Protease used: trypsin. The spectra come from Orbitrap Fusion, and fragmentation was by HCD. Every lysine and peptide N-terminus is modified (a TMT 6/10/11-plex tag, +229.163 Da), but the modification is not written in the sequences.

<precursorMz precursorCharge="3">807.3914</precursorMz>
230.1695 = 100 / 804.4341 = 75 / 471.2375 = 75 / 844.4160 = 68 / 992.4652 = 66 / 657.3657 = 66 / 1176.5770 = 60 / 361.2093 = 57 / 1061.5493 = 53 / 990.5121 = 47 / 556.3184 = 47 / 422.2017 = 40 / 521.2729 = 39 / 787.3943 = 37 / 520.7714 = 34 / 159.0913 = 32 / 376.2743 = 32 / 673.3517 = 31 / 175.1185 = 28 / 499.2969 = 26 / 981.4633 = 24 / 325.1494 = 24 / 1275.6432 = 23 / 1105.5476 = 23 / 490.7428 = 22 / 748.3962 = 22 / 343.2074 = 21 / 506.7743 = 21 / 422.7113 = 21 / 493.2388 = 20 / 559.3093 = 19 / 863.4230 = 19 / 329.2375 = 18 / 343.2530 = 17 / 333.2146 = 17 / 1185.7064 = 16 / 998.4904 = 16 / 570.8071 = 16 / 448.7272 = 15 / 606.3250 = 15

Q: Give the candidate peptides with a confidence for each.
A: MPTNNGPGM(ox)VDAWFTGPGLGR - high, 99%

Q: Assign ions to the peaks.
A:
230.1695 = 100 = tag ion / 804.4341 = 75 = y8 / 471.2375 = 75 = ? / 844.4160 = 68 = b6 / 992.4652 = 66 = ? / 657.3657 = 66 = y7 / 1176.5770 = 60 = y11 / 361.2093 = 57 = b1 / 1061.5493 = 53 = y10 / 990.5121 = 47 = y9 / 556.3184 = 47 = y6 / 422.2017 = 40 = ? / 521.2729 = 39 = ? / 787.3943 = 37 = b5 / 520.7714 = 34 = ? / 159.0913 = 32 = imm. W / 376.2743 = 32 = ? / 673.3517 = 31 = b4 / 175.1185 = 28 = y1 / 499.2969 = 26 = y5 / 981.4633 = 24 = b8-NH3 / 325.1494 = 24 = ? / 1275.6432 = 23 = y12 / 1105.5476 = 23 = ? / 490.7428 = 22 = ? / 748.3962 = 22 = ? / 343.2074 = 21 = ? / 506.7743 = 21 = ? / 422.7113 = 21 = ? / 493.2388 = 20 = ? / 559.3093 = 19 = b3 / 863.4230 = 19 = ? / 329.2375 = 18 = ? / 343.2530 = 17 = ? / 333.2146 = 17 = a1 / 1185.7064 = 16 = ? / 998.4904 = 16 = b8 / 570.8071 = 16 = ? / 448.7272 = 15 = ? / 606.3250 = 15 = ?

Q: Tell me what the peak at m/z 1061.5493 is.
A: The annotation at m/z 1061.5493 is y10, which stands for the last 10 residues (AWFTGPGLGR), charge 1+.

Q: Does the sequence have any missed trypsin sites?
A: None.

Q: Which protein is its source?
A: Protein ref(2)P (ref(2)P, P14199), residues 168 to 188.

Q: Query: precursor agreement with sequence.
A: Expected m/z 807.3945; deviation -3.8 ppm.